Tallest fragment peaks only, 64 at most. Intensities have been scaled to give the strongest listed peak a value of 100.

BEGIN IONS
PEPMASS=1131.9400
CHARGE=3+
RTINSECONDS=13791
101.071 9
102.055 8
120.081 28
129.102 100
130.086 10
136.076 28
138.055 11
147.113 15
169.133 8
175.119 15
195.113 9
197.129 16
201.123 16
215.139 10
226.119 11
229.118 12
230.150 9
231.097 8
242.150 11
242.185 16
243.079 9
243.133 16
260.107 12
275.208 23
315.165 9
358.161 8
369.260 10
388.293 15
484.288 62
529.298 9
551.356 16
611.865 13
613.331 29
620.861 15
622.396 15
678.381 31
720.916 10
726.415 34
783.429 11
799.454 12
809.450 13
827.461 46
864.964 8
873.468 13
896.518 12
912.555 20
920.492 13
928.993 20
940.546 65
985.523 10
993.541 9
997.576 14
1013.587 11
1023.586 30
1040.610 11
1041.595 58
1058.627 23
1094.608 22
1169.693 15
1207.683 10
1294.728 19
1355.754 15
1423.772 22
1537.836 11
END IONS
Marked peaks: y1 +K 147.113; y2 +K 275.208; y3 +L 388.293; y4 +Y 551.356; y5 +A 622.396; y9 1094.608; y10 +L 1207.683; y11 +S 1294.728; y12 +E 1423.772; b3 +RVL 369.260; b4 +D 484.288; b5 +E 613.331; b6 +L 726.415; b7 +T 827.461; b8 +L 940.546; b9 +T 1041.595; b10 +K 1169.693; b11^2 +A 620.861; b12 +D 1355.754; b12^2 678.381; b15^2 +LEM 864.964; b16^2 +Q 928.993; y1-18 129.102; y1-17 130.086; b2-17^2 120.081; b7-18 809.450; b9-18 1023.586; b11-18^2 611.865; a8 912.555; int. LT-18 197.129; int. SL 201.123; int. LT 215.139; int. LD 229.118; int. TK 230.150; int. TE 231.097; int. QI 242.150; int. LK 242.185; int. EL 243.133; int. MQ 260.107; int. KAD 315.165; int. LDE 358.161; imm Q 101.071; imm E 102.055; imm Y 136.076
Rank 1: RVLDELTLTKADLEMQIESLTEELAYLKK isolated at M+1
Conf.: 85%
Also possible: RVLDELTLTKADLEMQ[Deamidated]IESLTEELAYLKK (5%)
Molecular formula: C150H254N36O50S
Intensity explained: 81%
Bonds covered: 21 of 28
Protein match: Keratin, type I cytoskeletal 10 (KRT10, P13645)
Taxon: Homo sapiens
Neutral mass: 3392.798 Da (M+1 peak)
Order taken from the database: R1-L3, L13-M15, T21-L24

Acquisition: The sample was taken from Homo sapiens. Sample details: material: primary fibroblasts; treatment: untreated control; extract: nuclear protein fraction; method: LC-MS/MS Q Exactive, data-dependent, label-free. Protease used: trypsin. The method of fragmentation was HCD.